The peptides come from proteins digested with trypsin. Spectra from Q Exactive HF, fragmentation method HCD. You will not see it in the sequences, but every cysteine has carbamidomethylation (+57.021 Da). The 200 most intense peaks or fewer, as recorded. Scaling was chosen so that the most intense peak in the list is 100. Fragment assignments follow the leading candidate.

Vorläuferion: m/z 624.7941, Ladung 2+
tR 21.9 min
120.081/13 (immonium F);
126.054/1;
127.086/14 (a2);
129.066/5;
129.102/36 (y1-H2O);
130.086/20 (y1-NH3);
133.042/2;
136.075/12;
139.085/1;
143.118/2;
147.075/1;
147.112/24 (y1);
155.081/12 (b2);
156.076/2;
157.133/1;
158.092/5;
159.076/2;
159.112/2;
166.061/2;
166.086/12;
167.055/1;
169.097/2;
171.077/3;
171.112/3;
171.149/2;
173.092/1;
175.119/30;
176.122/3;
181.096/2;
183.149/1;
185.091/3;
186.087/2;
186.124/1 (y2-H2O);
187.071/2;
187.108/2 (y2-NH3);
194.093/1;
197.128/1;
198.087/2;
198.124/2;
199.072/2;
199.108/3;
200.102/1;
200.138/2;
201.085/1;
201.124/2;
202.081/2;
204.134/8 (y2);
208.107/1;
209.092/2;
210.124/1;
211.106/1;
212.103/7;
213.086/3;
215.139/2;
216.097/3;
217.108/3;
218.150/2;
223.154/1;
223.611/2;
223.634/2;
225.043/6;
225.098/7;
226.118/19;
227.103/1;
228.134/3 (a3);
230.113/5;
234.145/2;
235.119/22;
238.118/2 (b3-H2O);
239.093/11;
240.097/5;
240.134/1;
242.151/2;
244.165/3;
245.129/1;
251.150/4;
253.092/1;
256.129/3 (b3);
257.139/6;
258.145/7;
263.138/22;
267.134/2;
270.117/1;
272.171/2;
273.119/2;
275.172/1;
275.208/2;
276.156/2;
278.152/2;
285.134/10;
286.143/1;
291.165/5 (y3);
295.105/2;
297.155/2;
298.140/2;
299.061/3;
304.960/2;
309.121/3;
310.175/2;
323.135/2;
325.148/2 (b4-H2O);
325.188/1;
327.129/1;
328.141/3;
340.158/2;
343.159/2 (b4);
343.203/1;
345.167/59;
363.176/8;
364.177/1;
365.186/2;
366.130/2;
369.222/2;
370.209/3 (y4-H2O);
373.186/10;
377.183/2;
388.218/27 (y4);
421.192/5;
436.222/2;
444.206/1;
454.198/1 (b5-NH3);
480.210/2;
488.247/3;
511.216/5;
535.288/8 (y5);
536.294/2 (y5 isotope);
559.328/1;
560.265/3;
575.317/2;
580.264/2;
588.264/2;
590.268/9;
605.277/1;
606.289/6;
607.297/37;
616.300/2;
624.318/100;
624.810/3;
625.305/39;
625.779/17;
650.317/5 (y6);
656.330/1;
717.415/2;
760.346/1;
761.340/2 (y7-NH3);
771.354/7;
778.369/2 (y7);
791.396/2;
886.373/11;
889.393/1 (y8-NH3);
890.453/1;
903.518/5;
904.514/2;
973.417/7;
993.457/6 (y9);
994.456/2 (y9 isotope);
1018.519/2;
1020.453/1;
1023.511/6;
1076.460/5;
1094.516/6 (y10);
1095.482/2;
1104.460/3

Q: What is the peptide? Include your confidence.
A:
  GPTSQQDFPSGK (prob. 0.99)
Likely interfering peptide: RQGGWADDSMK/2 at m/z 625.78, with y2 278.152, y3 365.186, y4 480.210, b6 656.330, b7 771.354, b8 886.373, b9 973.417